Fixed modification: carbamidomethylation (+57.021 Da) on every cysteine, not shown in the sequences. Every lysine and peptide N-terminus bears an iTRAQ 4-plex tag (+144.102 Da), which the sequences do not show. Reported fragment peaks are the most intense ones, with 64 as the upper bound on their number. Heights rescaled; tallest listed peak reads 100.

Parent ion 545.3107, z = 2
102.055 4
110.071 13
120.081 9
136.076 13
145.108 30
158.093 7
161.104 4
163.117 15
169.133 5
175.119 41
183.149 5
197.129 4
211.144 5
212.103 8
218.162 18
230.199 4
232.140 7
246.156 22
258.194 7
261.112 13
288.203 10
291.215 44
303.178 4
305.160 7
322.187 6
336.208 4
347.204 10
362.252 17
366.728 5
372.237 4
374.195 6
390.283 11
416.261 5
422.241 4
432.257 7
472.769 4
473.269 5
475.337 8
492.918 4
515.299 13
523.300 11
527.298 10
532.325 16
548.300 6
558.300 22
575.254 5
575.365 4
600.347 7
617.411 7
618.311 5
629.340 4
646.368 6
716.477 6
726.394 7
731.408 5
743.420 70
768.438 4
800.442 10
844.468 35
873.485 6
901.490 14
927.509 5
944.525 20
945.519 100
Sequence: TTPNPLFR 99%
Chemical formula: C47[13C]3H80N13[15N]O13
Calculated monoisotopic mass: 1088.6100 Da
Precursor mass error: -2.9 ppm
Share of listed intensity explained: 42%
Bonds covered: 6 of 7
Source protein: Dynein axonemal heavy chain 2 (Dnah2, P0C6F1)
Peak identities:
102.055 4 ?
110.071 13 ?
120.081 9 imm F
136.076 13 ?
145.108 30 cleaved tag
158.093 7 y1-NH3
161.104 4 ?
163.117 15 ?
169.133 5 ?
175.119 41 y1
183.149 5 ?
197.129 4 ?
211.144 5 ?
212.103 8 ?
218.162 18 a1
230.199 4 ?
232.140 7 ?
246.156 22 b1
258.194 7 ?
261.112 13 ?
288.203 10 ?
291.215 44 ?
303.178 4 ?
305.160 7 y2-NH3
322.187 6 y2
336.208 4 ?
347.204 10 b2
362.252 17 ?
366.728 5 ?
372.237 4 ?
374.195 6 ?
390.283 11 ?
416.261 5 a3
422.241 4 int(PNPL)
432.257 7 ?
472.769 4 ?
473.269 5 ?
475.337 8 ?
492.918 4 ?
515.299 13 y4-NH3
523.300 11 ?
527.298 10 ?
532.325 16 y4
548.300 6 ?
558.300 22 b4
575.254 5 ?
575.365 4 ?
600.347 7 ?
617.411 7 ?
618.311 5 ?
629.340 4 y5-NH3
646.368 6 y5
716.477 6 ?
726.394 7 y6-NH3
731.408 5 ?
743.420 70 y6
768.438 4 b6
800.442 10 ?
844.468 35 y7
873.485 6 ?
901.490 14 ?
927.509 5 ?
944.525 20 ?
945.519 100 ?

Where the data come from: Organism of origin: Mus musculus. Recorded for this sample: material: sperm; itraq mix: Cmtm4 knockout and wild type. Proteins were digested with trypsin. Instrument used: Q Exactive.